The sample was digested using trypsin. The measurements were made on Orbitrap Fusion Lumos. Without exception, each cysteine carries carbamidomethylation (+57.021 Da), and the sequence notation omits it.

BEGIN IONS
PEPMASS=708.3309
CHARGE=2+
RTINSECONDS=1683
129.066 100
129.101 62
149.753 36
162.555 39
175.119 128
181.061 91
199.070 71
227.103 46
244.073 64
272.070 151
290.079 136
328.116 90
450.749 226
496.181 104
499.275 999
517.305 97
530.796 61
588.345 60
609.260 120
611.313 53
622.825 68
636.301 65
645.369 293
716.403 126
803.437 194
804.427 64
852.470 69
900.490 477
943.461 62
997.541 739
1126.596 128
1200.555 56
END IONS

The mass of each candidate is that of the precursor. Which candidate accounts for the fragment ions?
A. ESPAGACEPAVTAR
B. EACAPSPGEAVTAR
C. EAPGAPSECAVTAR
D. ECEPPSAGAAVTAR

Choice D (ECEPPSAGAAVTAR). Matched b and y ions per candidate: 2 for A, 2 for B, 2 for C and 12 for D.

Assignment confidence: 99%
Assignments:
y1 +R 175.119
y5 517.305
y6 +A 588.345
y7 +G 645.369
y8 +A 716.403
y9 +S 803.437
y10 +P 900.490
y10(2+) 450.749
y11 +P 997.541
y11(2+) 499.275
y12 +E 1126.596
b2 +EC 290.079
b2-H2O 272.070
AG internal 129.066
EP internal 227.103